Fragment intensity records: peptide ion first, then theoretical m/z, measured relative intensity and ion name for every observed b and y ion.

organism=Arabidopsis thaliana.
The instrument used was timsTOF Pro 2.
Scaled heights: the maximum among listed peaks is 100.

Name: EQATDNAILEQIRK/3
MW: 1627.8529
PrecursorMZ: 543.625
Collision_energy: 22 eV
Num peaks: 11
258.11 92 b2
303.21 100 y2
542.83 48 y9(2+)
600.34 72 y10(2+)
650.86 83 y11(2+)
659.26 43 b6
673.40 32 y5
686.38 40 y12(2+)
786.48 33 y6
843.38 31 b8
899.57 65 y7

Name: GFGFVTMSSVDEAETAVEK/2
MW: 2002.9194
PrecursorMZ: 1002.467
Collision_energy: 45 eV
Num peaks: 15
409.19 75 b4
446.26 46 y4
508.26 36 b5
609.30 77 b6
740.34 48 b7
747.39 80 y7
876.43 76 y8
991.46 100 y9
1090.53 44 y10
1177.56 40 y11
1257.55 35 b12
1264.59 37 y12
1395.63 48 y13
1496.68 43 y14
1595.75 22 y15

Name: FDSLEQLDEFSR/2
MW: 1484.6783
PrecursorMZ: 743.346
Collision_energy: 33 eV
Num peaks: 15
263.10 77 b2
350.13 56 b3
409.22 50 y3
463.22 93 b4
538.26 78 y4
592.26 59 b5
653.29 97 y5
720.32 100 b6
766.37 62 y6
833.40 67 b7
894.43 24 y7
948.43 35 b8
1023.47 71 y8
1136.56 41 y9
1223.59 69 y10

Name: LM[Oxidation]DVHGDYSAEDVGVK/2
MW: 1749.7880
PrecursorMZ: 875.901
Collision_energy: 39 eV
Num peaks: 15
303.20 91 y3
376.15 56 b3
402.27 81 y4
517.30 100 y5
646.34 87 y6
669.30 66 b6
717.38 68 y7
784.33 66 b7
804.41 79 y8
947.39 69 b8
967.47 72 y9
1034.42 55 b9
1105.46 89 b10
1139.52 42 y11
1234.50 89 b11

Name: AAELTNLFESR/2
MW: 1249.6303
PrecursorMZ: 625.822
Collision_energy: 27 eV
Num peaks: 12
262.15 57 y2
272.12 56 b3
385.21 28 b4
391.19 40 y3
486.26 54 b5
538.26 67 y4
651.35 39 y5
713.38 25 b7
765.39 88 y6
866.44 100 y7
979.52 43 y8
989.49 27 b9